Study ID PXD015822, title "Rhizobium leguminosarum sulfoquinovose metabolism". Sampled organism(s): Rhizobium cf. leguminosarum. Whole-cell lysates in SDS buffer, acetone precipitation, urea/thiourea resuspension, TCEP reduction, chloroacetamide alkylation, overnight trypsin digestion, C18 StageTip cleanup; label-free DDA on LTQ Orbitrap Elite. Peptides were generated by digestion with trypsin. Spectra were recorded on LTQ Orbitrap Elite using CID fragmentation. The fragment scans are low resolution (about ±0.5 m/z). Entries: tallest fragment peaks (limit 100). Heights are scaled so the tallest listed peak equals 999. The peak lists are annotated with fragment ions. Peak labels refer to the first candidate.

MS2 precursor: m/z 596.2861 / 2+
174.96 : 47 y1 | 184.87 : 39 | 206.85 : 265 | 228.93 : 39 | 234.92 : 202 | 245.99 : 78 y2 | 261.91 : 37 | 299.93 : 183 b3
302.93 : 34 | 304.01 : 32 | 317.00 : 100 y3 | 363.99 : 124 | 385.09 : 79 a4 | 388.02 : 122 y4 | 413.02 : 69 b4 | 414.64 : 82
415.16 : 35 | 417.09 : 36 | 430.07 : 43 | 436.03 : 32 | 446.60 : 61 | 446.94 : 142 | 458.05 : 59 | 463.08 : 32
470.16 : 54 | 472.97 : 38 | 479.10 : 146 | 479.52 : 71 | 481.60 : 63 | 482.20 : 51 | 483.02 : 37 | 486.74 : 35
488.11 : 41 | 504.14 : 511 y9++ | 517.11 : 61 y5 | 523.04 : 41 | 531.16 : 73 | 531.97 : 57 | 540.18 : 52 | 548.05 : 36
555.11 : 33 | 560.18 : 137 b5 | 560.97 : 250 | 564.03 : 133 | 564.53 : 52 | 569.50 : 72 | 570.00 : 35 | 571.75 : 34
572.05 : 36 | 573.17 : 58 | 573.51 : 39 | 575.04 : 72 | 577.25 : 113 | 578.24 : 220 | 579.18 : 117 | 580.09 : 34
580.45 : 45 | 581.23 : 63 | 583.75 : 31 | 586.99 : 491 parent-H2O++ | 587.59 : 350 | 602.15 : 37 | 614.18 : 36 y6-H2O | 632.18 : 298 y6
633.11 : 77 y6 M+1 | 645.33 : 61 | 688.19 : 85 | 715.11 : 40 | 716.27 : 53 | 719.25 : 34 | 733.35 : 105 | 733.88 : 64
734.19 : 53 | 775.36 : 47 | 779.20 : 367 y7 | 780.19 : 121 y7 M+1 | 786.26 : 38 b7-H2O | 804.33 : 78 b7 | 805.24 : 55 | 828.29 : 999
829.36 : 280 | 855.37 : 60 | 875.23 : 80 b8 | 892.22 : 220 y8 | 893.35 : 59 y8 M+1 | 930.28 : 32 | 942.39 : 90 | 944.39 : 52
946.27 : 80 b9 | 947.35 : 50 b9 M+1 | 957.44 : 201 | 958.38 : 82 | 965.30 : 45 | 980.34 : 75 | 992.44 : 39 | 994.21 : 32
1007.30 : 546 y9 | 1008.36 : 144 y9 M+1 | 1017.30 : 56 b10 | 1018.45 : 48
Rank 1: AIDLM[Oxidation]DEAAAR, almost certain, 99%
PTMs: oxidation on M5
Molecular formula: C48H82N14O19S
Precursor mass error: -2.1 ppm
Matched intensity: 39%
Bond coverage: 9 of 10
Observed mass: 1190.558 Da
Order taken from the database: A1-I2